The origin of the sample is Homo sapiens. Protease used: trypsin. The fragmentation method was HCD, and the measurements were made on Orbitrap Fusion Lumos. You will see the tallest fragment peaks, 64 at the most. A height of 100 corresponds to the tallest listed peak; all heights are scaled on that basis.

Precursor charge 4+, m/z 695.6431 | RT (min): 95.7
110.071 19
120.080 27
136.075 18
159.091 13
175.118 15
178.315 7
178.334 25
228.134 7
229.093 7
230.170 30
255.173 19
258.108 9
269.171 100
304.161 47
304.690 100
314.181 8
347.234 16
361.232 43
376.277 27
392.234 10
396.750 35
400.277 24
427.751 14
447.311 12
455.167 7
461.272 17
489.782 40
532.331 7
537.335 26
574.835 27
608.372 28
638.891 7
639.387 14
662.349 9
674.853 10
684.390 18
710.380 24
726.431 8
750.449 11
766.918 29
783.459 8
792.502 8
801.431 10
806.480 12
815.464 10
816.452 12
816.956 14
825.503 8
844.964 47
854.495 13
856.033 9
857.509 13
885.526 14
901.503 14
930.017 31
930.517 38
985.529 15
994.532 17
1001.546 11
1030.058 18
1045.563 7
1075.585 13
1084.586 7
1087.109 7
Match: [TMT6plex]-VAHALAEGLGVIAC[Carbamidomethyl]IGEK[TMT6plex]LDER
How sure: 99%
Modified residues: a TMT 6/10/11-plex tag on the N-terminus, carbamidomethylation on C14 and a TMT 6/10/11-plex tag on K18; Monoisotopic mass: 2778.5468 Da; Protein match: Triosephosphate isomerase (TPI1, P60174); Species: Homo sapiens; Neutral mass: 2778.543 Da
Fragment matches: 175.118 [y1], 304.161 [y2], 1075.585 [y7], 674.853 [y9^2], 710.380 [y10^2], 766.918 [y11^2], 816.452 [y12^2], 844.964 [y13^2], 901.503 [y14^2], 930.017 [y15^2], 994.532 [y16^2], 1030.058 [y17^2], 400.277 [b2], 537.335 [b3], 269.171 [b3^2], 608.372 [b4], 304.690 [b4^2], 361.232 [b5^2], 396.750 [b6^2], 461.272 [b7^2], 489.782 [b8^2], 574.835 [b10^2], 1001.546 [y6-NH3], 985.529 [y16-H2O^2], 228.134 [internal GLG], 258.108 [internal AEG], 110.071 [H immonium], 230.170 [intact tag], 816.956 [y12^2 M+1], 930.517 [y15^2 M+1]